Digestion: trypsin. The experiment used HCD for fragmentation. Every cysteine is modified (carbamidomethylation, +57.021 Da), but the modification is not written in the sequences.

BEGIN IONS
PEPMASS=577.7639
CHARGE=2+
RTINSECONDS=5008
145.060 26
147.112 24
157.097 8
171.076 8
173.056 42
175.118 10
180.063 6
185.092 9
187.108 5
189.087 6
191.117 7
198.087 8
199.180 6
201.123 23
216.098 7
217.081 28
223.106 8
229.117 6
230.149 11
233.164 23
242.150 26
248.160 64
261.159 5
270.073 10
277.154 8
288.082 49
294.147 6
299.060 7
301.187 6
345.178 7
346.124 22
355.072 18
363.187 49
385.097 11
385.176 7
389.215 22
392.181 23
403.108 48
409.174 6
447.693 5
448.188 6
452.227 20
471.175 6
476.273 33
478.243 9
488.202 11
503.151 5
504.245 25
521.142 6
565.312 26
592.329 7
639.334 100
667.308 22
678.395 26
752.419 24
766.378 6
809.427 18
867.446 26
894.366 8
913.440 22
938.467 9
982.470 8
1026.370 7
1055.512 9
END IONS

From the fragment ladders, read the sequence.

Taking the precursor at m/z 577.7639 with its charge of 2+, we get a neutral mass of 1153.513 Da.

y ions in order from the C-terminus, measured from water plus a proton (19.018):
y1 147.112: +128.094 = K
y2 248.160: +101.048 = T
y3 363.187: +115.027 = D
y4 476.273: +113.086 = L/I
y5 639.334: +163.061 = Y
y6 752.419: +113.085 = L/I
y7 867.446: +115.027 = D
y8 982.470: +115.024 = D
Spacing between the final y ion and MH+: 172.05 = a gap that could be D + G

Reading the b ions from the N-terminus, with a proton (1.007) as the start:
b2 173.056: +172.049 = a gap that could be D + G
b3 288.082: +115.026 = D
b4 403.108: +115.026 = D

Reading, N- to C-terminus: {172.049}DDLYLDTK (unresolved stretches are given as masses). Any L could be I.

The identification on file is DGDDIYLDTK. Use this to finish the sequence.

DG accounts for the 172.049 gap (calc. 172.048).
Calculated mass 1153.514 Da; observed 1153.513 Da.

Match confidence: secure, 99%
Annotated peaks: [(147.112, "y1"), (248.160, "y2"), (363.187, "y3"), (476.273, "y4"), (639.334, "y5"), (752.419, "y6"), (867.446, "y7"), (982.470, "y8"), (173.056, "b2"), (288.082, "b3"), (403.108, "b4"), (230.149, "y2-H2O"), (345.178, "y3-H2O"), (270.073, "b3-H2O"), (385.097, "b4-H2O"), (145.060, "a2"), (201.123, "internal-DI-CO"), (229.117, "internal-DI"), (277.154, "internal-IY"), (392.181, "internal-DIY")]
Likely also present: TDEMLIYNR [z=2] - y1 175.118, b2 217.081, b3 346.124, y3 452.227, y4 565.312, y5 678.395